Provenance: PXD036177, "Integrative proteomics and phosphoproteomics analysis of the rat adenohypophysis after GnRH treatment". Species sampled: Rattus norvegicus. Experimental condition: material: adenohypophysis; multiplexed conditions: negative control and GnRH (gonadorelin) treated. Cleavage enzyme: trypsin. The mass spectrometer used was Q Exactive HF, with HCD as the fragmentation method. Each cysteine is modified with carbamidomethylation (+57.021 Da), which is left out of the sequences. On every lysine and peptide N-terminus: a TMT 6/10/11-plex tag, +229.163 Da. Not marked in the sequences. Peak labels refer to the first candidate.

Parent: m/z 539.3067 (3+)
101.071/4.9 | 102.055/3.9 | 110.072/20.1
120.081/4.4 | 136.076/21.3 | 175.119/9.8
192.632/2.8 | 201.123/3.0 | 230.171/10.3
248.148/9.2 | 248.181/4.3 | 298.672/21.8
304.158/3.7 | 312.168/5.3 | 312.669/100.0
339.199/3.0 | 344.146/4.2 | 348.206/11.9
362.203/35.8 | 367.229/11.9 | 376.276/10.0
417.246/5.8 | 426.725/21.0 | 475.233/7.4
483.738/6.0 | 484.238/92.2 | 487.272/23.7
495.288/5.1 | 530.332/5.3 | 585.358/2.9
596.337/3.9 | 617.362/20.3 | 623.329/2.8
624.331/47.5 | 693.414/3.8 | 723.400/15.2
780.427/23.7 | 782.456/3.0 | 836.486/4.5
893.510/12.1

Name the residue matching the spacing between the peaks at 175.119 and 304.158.
Taking the difference yields 129.039, in agreement with glutamate (E), residue mass 129.043.

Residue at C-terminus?
R, that is, arginine.

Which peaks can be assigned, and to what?
101.071,immonium Q
102.055,immonium E
110.072,immonium H
136.076,immonium Y
175.119,y1
201.123,int SL
230.171,cleaved tag
248.148,b2^2+
304.158,y2
312.669,b3^2+
362.203,b4^2+
367.229,b1
417.246,y3
495.288,b2
530.332,y4
596.337,a3
617.362,y5
624.331,b3
723.400,b4
780.427,y6
836.486,b5
893.510,y7

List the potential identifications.
1) HQEVLYSLLER (very strong)

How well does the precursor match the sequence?
The m/z should be 539.3050 in theory, so the error is +3.1 ppm.

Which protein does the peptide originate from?
MAU2 chromatid cohesion factor homolog (Mau2, D3Z8G8), residues 439 to 449.

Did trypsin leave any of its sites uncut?
Count: 0.